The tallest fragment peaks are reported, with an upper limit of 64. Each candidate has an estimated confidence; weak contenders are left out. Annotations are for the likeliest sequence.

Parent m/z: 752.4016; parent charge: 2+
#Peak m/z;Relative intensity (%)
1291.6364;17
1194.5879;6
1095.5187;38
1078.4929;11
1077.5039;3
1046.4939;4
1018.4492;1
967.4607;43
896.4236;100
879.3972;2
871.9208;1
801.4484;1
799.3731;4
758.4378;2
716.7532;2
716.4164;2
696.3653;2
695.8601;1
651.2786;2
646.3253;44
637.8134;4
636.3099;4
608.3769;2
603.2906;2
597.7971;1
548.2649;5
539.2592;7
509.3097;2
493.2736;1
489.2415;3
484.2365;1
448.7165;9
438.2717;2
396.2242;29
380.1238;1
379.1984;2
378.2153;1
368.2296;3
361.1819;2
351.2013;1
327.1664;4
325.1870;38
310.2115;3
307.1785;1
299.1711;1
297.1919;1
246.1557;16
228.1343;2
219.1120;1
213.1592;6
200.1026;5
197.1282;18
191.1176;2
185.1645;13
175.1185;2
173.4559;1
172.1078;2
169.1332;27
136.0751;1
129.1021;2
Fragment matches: 175.1185 is y1 | 246.1557 is y2 | 361.1819 is y3 | 489.2415 is y4 | 636.3099 is y5 | 799.3731 is y6 | 896.4236 is y7 | 448.7165 is y7^2 | 967.4607 is y8 | 484.2365 is y8^2 | 1095.5187 is y9 | 548.2649 is y9^2 | 1194.5879 is y10 | 597.7971 is y10^2 | 1291.6364 is y11 | 646.3253 is y11^2 | 695.8601 is y12^2 | 213.1592 is b2 | 310.2115 is b3 | 608.3769 is b6 | 879.3972 is y7-NH3 | 1077.5039 is y9-H2O | 1078.4929 is y9-NH3 | 539.2592 is y9-H2O^2 | 637.8134 is y11-NH3^2 | 185.1645 is a2 | 169.1332 is int VP-CO | 172.1078 is int QA-CO | 197.1282 is int VP | 200.1026 is int QA | 228.1343 is int VQ | 299.1711 is int VQA | 325.1870 is int PVQ | 396.2242 is int PVQA | 493.2736 is int PVQAP | 651.2786 is int PYFQD | 136.0751 is immonium Y | 696.3653 is y12^2 iso1
Best candidate: LVPVQAPYFQDAR 99%
Modifications: none
Bond coverage: 12 of 12
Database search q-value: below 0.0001
Protein: 4Fe-4S dicluster domain-containing protein (WMQ36_01275, A0ABV1CZM5)
Protein positions: 135-147
Neutral mass: 1502.789 Da
Order not shown by the fragments: none

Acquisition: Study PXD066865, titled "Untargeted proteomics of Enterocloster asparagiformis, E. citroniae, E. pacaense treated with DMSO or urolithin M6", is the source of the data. Recorded for this sample: material: cell lysate; treatment: vehicle (DMSO); time: 4 h. Proteins were proteolysed with trypsin. MS/MS acquired on Orbitrap Fusion.